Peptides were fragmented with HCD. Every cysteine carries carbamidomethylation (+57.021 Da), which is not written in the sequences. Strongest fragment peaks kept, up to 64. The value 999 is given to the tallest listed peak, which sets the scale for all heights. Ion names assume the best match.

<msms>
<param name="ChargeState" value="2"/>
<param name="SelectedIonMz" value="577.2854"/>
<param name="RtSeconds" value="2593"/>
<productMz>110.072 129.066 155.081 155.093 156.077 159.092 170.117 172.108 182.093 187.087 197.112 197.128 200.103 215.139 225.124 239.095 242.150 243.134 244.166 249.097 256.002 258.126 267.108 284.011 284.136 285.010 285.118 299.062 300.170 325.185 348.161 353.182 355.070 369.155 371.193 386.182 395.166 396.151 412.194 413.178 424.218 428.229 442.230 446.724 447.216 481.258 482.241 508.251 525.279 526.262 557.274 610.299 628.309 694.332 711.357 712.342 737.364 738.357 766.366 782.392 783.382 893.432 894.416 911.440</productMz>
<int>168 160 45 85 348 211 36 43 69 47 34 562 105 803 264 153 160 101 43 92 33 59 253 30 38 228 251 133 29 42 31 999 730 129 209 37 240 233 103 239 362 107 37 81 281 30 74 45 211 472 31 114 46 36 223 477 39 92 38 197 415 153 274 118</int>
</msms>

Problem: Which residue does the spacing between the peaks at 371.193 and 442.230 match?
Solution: gap=71.037; residue=alanine (A); residue mass=71.037

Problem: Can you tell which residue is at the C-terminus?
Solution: H (histidine).

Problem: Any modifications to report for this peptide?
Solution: No modification to report.

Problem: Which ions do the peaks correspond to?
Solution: 110.072 = imm. H | 156.077 = y1+ | 159.092 = imm. W | 172.108 = int QA-CO | 200.103 = int QA | 215.139 = a2+ | 225.124 = b2-H2O+ | 242.150 = int IQ | 243.134 = b2+ | 258.126 = int AW | 267.108 = y2-H2O+ | 285.118 = y2+ | 300.170 = int WL | 348.161 = y5-NH3++ | 353.182 = b3-H2O+ | 371.193 = b3+ | 386.182 = int QAW | 395.166 = y3-H2O+ | 396.151 = y3-NH3+ | 413.178 = y3+ | 424.218 = b4-H2O+ | 428.229 = int WLQ | 442.230 = b4+ | 447.216 = y7-H2O++ | 508.251 = y4-H2O+ | 526.262 = y4+ | 557.274 = int WLQE | 610.299 = b5-H2O+ | 628.309 = b5+ | 694.332 = y5-H2O+ | 712.342 = y5+ | 783.382 = y6+ | 893.432 = y7-H2O+ | 894.416 = y7-NH3+ | 911.440 = y7+

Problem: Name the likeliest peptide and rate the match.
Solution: {"EIQAWLQEH": 0.99}

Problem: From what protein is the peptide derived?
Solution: Zinc finger and SCAN domain-containing protein 2 (ZSCAN2, Q7Z7L9), residues 105 to 113.

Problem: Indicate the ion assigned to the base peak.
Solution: Ion: b3-H2O+. m/z: 353.182. Corresponds to the first 3 residues (EIQ), charge 1+ after loss of water.

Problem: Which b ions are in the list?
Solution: b2, b3, b4 and b5.